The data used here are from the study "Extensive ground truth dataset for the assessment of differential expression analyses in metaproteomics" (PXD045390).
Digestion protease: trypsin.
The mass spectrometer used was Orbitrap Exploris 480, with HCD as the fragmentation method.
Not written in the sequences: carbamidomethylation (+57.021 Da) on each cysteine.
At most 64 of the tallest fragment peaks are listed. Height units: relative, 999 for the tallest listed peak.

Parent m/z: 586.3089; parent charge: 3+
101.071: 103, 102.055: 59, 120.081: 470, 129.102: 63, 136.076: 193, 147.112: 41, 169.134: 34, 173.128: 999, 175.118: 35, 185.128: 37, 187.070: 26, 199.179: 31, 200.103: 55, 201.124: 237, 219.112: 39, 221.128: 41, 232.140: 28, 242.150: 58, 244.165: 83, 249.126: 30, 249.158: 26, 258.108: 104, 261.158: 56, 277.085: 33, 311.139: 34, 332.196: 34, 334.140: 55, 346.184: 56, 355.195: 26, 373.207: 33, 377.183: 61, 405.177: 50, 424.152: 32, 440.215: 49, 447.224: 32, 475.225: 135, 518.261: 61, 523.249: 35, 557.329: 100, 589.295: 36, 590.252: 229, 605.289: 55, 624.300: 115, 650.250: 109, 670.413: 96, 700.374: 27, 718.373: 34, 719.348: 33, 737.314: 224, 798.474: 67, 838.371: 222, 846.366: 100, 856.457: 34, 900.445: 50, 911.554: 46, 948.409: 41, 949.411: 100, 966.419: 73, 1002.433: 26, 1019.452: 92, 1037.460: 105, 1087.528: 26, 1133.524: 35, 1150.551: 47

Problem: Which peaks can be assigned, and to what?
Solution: 147.112: y1 +K, 244.165: y2 +P, 373.207: y3 +E, 557.329: y5 +AI, 670.413: y6 +I, 798.474: y7 +Q, 911.554: y8 +I, 277.085: b2 +M(+15.99)E, 424.152: b3 +F, 650.250: b5 +PE, 846.366: b7 +PV, 129.102: y1-H2O, 355.195: y3-H2O, 101.071: imm. Q, 102.055: imm. E, 120.081: imm. F

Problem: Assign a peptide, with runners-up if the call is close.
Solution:
#1 M(+15.99)EFPEPVIQIAIEPK, 99%